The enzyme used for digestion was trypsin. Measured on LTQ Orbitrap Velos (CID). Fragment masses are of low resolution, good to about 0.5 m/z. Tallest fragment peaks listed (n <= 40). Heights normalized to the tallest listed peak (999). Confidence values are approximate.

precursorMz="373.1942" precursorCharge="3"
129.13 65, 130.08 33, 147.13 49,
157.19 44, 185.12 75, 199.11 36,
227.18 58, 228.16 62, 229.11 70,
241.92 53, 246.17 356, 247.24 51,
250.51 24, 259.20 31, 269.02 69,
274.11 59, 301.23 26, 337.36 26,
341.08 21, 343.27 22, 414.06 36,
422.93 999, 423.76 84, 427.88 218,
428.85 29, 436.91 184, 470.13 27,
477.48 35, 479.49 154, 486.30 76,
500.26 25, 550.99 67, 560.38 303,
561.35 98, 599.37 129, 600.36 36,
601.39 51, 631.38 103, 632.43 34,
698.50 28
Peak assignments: 129.13: y1-H2O, 147.13: y1, 228.16: y2-H2O, 229.11: y2-NH3, 246.17: y2, 259.20: b4(2+), 274.11: b2, 301.23: y5(2+), 422.93: y7(2+), 427.88: b7-H2O(2+), 436.91: b7(2+), 479.49: y8(2+), 601.39: y5
Peptide: C(cam)LSRPEEVK [0.99]
Calculated mass: 1116.5597 Da
Error: +0.9 ppm
Bond coverage: 5 of 8
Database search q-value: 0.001
Residues the ladder does not order: S3-R4, P5-E7